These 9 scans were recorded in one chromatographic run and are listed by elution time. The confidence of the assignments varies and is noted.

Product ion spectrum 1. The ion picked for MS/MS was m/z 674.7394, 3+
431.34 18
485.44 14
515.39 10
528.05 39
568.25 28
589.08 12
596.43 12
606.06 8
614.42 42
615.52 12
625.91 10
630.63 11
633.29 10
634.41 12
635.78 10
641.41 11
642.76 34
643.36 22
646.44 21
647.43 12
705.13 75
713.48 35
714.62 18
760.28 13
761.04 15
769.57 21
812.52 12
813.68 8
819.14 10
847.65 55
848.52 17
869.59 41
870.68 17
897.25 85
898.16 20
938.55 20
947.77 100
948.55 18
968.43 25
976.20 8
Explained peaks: 515.39 (y4+), 614.42 (y5+ +V), 713.48 (y6+ +V), 812.52 (y7+ +V), 869.59 (y8+ +G), 528.05 (y10++ +GK), 769.57 (y15++), 819.14 (y16++ +V), 847.65 (y17++ +G), 897.25 (y18++ +V), 947.77 (y19++ +T), 968.43 (b10+), 606.06 (b13++ +GKG), 596.43 (y5-H2O+), 646.44 (b14-H2O++), 705.13 (y14++ or b15++), 615.52 (y5+ iso1), 714.62 (y6+ iso1), 870.68 (y8+ iso1)
Putative IDs:
1. KTVGVEPAADGKGVVVVIKR, 0.99
Formula: C90H160N26O26 | Precursor error: -1.6 ppm | Matched intensity: 66% | Observed mass: 2021.196 Da | Order taken from the database: E6-D10, G11-K12, V17-R20

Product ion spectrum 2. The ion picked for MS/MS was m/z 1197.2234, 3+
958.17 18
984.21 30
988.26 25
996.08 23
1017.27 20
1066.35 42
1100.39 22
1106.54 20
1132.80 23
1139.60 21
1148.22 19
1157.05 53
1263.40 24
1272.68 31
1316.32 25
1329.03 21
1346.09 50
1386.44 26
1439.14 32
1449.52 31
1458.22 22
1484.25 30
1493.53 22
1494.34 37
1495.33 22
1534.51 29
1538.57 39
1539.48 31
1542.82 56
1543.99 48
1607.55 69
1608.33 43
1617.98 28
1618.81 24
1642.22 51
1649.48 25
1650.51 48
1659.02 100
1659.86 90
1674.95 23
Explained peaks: 1346.09 (y26++), 1439.14 (y28++ +SV), 1538.57 (y30++ +AQ), 1617.98 (y32++ +GT), 1272.68 (b13+), 1157.05 (b22++), 1329.03 (b25++ +DDI), 1493.53 (b29++), 1542.82 (b30++ +V), 1607.55 (b31++ +E), 1659.02 (b32++ +C), 1106.54 (b32+++), 1484.25 (b29-H2O++), 1100.39 (b21++ or b32-H2O+++), 1148.22 (b22-H2O++ or y34-H2O+++)
Putative IDs:
1. EILGTAQSVGCNVDGRHPHDIIDDINSGAVECPAS, 0.90
Observed mass: 3588.648 Da

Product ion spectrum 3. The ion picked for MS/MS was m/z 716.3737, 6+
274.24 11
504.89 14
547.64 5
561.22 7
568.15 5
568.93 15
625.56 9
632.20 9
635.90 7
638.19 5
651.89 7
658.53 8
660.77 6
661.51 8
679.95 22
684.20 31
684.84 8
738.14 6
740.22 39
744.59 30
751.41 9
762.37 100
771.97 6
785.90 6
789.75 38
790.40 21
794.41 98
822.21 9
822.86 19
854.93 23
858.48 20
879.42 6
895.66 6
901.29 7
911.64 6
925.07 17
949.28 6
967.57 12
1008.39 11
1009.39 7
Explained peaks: 274.24 (y2+ +VR), 658.53 (y5+ +LRD), 911.64 (y24+++), 949.28 (y25+++ +I), 638.19 (b5+), 751.41 (b6+ +I), 879.42 (b7+ +Q), 1008.39 (b8+ +E), 504.89 (b8++), 561.22 (b9++ +L), 625.56 (b10++ +Q), 660.77 (b11++ +A), 1009.39 (b8+ iso1)
Putative IDs:
1. LHEEEIQELQAQIQEQHVQIDVDVSKPDLTAALRDVR, 0.90
Formula: C184H302N54O64 | Precursor error: -1.2 ppm | Matched intensity: 15% | Observed mass: 4292.199 Da | Order taken from the database: L1-E5, Q14-A32, L33-D35, V36-R37

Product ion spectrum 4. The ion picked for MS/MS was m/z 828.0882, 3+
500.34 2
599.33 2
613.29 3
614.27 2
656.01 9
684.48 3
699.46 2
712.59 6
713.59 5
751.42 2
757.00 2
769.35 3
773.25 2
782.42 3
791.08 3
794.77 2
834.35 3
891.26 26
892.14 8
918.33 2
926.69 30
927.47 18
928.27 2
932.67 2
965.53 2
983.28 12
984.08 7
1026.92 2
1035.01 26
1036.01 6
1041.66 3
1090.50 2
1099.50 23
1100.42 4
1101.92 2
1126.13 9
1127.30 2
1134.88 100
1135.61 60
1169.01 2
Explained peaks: 782.42 (y7+), 712.59 (y14++), 891.26 (y17++ +DEL), 983.28 (y19++ +LA), 1035.01 (y20++ +C), 1099.50 (y21++ +E), 1134.88 (y22++ +A), 613.29 (b6-H2O+), 656.01 (y13++ or y19+++), 926.69 (y18++ or y9+)
Putative IDs:
1. TIAECLADELINAAKGSSNSYAIK, 0.90
Observed mass: 2481.243 Da

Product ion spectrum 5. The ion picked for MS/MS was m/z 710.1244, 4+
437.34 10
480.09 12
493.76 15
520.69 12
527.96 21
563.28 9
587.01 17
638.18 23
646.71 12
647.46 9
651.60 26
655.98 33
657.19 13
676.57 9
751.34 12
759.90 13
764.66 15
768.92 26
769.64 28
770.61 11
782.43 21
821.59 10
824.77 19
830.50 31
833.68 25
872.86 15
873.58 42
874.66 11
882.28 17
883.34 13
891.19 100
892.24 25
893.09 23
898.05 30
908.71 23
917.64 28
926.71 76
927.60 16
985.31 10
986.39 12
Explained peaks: 782.43 (y7+), 768.92 (y15++), 833.68 (y16++ +E), 891.19 (y17++ +D), 873.58 (b8+), 437.34 (b8++), 587.01 (b11++ +LAD), 764.66 (b14++ +ELI), 821.59 (b15++ +N), 985.31 (b19++), 655.98 (y13++ or y19+++), 926.71 (y18++ or y9+), 874.66 (b8+ iso1)
Putative IDs:
1. NIKTIAECLADELINAAKGSSNSYAIK, 0.90
Observed mass: 2836.468 Da

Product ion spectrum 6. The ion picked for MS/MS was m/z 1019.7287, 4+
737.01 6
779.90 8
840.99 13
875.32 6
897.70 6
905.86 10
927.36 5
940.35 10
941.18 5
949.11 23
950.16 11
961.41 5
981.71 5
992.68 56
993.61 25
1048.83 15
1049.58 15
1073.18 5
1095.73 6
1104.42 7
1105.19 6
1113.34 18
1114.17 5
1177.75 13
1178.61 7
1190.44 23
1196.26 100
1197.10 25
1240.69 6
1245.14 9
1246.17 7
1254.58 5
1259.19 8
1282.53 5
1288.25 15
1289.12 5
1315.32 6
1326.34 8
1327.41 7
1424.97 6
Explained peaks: 840.99 (y15++), 905.86 (y16++ +E), 949.11 (y17++ +S), 992.68 (y18++ +S), 1048.83 (y19++ +L), 1113.34 (y20++ +Q), 1177.75 (y21++ +E), 1259.19 (y22++ +Y), 1424.97 (y25++ +SDE), 1196.26 (y32+++), 1245.14 (y33+++ +F), 1288.25 (y34+++ +E), 1326.34 (y35+++ +D)
Putative IDs:
1. VDEFPLCGHMVSDEYEQLSSEALEAARICANKYMVK, 0.90
Observed mass: 4074.886 Da

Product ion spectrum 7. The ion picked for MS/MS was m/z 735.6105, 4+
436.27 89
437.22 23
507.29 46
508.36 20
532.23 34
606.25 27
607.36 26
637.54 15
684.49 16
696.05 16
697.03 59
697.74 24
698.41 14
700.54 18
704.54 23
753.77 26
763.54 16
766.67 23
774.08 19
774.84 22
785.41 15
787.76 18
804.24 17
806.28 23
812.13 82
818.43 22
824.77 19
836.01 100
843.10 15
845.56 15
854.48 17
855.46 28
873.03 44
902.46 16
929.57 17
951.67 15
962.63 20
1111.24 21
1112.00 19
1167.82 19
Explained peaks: 436.27 (y4+), 507.29 (y5+ +A), 606.25 (y6+ +V), 818.43 (y8+ +VL), 774.84 (y14++), 532.23 (b5+), 697.03 (b13++), 1111.24 (b20++), 1167.82 (b21++ +L), 437.22 (y4+ iso1), 508.36 (y5+ iso1)
Putative IDs:
1. ITAFVPNDGCLNFIEENDEVLVAGFGR, 0.60
Observed mass: 2938.413 Da

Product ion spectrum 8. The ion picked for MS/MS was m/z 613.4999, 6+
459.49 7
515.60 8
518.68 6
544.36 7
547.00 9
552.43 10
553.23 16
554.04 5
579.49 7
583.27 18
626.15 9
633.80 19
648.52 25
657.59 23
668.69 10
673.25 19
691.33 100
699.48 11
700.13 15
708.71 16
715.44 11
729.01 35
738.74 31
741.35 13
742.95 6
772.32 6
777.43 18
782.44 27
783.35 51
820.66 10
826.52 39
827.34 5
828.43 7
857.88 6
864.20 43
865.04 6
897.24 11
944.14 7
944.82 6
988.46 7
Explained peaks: 633.80 (y17+++), 657.59 (y18+++ +A), 691.33 (y19+++ +T), 729.01 (y20+++ +L), 783.35 (y21+++ +Y), 826.52 (y22+++ +E), 864.20 (y23+++ +L), 552.43 (b7+), 715.44 (b8+ +Y), 828.43 (b9-H2O+)
Putative IDs:
1. VGAGAPVYMAAVLEYLTAEILELAGNAARDNKKTR, 0.90
Formula: C162H267N45O50S | Precursor error: +2.8 ppm | Matched intensity: 49% | Observed mass: 3674.956 Da | Order taken from the database: V1-V7, M9-V12, E19-R35

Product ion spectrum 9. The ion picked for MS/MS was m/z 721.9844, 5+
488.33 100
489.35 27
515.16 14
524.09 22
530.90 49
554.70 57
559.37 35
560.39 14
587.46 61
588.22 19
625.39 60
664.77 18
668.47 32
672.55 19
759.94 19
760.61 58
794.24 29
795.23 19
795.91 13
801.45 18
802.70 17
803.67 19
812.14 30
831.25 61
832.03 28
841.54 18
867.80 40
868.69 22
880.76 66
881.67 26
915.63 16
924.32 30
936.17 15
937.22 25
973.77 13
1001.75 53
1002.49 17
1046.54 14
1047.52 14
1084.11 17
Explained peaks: 488.33 (y5+), 559.37 (y6+ +A), 672.55 (y7+ +L), 801.45 (y8+ +E), 867.80 (y16++), 924.32 (y17++ +L), 973.77 (y18++ +V), 1046.54 (b11+), 524.09 (b11++), 759.94 (b15++), 831.25 (b17++ +AA), 880.76 (b18++ +V), 937.22 (b19++ +L), 1001.75 (b20++ +E), 489.35 (y5+ iso1), 560.39 (y6+ iso1)
Putative IDs:
1. GNYAERVGAGAPVYLAAVLEYLTAEILELAGNAAR, 0.90
Formula: C162H257N43O50 | Precursor error: -0.9 ppm | Matched intensity: 45% | Observed mass: 3604.886 Da | Order taken from the database: G1-A11, P12-L15, Y21-L27, G31-R35

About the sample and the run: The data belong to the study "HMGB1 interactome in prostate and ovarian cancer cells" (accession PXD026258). The material is from Homo sapiens. Affinity purification-mass spectrometry was used to map the HMGB1 interactome in prostate (PC-3) and ovarian (SKOV-3) cancer cell lines, from whole cell lysates and from nuclear and cytoplasmic extracts, each with an isotype IgG control. A THOC5 immunoprecipitation from PC-3 cells tested the link between the THOC and septin complexes. Sample details: material: cancer cells. Enzyme: trypsin. Acquired on LTQ Orbitrap Velos with CID. Low-resolution MS/MS; allow 0.5 m/z on fragment masses.